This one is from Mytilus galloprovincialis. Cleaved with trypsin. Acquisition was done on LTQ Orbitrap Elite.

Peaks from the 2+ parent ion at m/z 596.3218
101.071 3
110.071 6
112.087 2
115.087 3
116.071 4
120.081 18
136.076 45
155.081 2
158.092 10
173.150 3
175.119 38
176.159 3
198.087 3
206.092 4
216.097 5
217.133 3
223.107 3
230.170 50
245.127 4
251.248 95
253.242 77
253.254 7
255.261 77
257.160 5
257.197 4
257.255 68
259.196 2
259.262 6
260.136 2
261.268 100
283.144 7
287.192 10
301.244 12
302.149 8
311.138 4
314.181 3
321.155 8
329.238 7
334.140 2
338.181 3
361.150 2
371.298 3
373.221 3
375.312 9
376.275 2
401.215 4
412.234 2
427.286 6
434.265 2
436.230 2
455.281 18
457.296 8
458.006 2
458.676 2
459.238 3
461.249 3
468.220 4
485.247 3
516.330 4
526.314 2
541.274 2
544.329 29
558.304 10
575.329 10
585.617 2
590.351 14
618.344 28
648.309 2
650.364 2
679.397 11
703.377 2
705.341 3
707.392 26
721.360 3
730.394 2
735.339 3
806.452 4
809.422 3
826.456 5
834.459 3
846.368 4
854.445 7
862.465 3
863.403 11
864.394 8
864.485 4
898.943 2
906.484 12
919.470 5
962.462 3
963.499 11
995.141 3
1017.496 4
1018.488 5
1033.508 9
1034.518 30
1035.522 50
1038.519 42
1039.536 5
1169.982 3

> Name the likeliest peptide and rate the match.
(+229.16)-VQSYFYR
Confidence in the match: high, 99%

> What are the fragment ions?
{"101.07": "Imm-Q", "112.09": "Imm-R-NH3", "120.08": "Imm-F", "136.08": "Imm-Y", "158.09": "y1-NH3", "175.12": "y1", "230.17": "intact tag", "301.24": "a1", "321.16": "y2-NH3", "329.24": "b1", "338.18": "y2", "457.30": "b2", "468.22": "y3-NH3", "485.25": "y3", "516.33": "a3", "526.31": "b3-H2O", "544.33": "b3", "648.31": "y4", "679.40": "a4", "707.39": "b4", "735.34": "y5", "846.37": "y6-NH3", "863.40": "y6"}

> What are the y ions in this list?
y1, y2, y3, y4, y5 and y6.